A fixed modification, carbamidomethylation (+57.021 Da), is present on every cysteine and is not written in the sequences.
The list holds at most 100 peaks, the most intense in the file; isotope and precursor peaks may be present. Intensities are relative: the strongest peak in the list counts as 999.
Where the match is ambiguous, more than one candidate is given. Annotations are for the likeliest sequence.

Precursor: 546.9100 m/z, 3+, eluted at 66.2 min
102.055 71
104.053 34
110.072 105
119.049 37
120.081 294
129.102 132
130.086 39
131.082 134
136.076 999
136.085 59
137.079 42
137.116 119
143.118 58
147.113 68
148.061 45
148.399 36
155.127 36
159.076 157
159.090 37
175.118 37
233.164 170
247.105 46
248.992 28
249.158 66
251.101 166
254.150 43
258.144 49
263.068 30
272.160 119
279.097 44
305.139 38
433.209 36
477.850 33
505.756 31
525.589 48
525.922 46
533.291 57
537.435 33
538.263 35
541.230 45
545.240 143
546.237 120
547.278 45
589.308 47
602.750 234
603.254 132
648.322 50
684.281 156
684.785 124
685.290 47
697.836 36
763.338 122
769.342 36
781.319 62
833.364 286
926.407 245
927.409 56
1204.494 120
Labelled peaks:
147.11  y1 +K
533.29  y4 +EKE
648.32  y5 +D
763.34  y6 +D
926.41  y7 +Y
545.24  y8²⁺ +Y
1204.49  y9 +N[+0.9840]
602.75  y9²⁺
684.28  y10²⁺ +Y
769.34  y12²⁺ +GL
159.08  b2 +TG
272.16  b3 +L
129.10  y1-H2O
130.09  y1-NH3
258.14  y2-H2O
254.15  b3-H2O
131.08  a2
541.23  precursor-NH3³⁺
251.10  internal YN[+0.9840]-CO
279.10  internal YN[+0.9840]
102.06  immonium E
136.08  immonium Y
137.08  immonium Y+i
603.25  y9²⁺+i
684.79  y10²⁺+i
685.29  y10²⁺+2i
927.41  y7+i
Putative peptide: TGLYN[+0.9840]YYDDEKEK
Chance of being right: 99%
Mods: deamidation on N5 | Monoisotopic mass: 1637.7097 Da | Error: -0.9 ppm | Backbone bonds with an ion: 10 of 12 | Species: Homo sapiens | Precursor neutral mass: 1637.708 Da | Order not shown by the fragments: E10-E12

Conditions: The sample was prepared from Homo sapiens. Protein cleavage by trypsin. For these spectra the fragmentation method was HCD.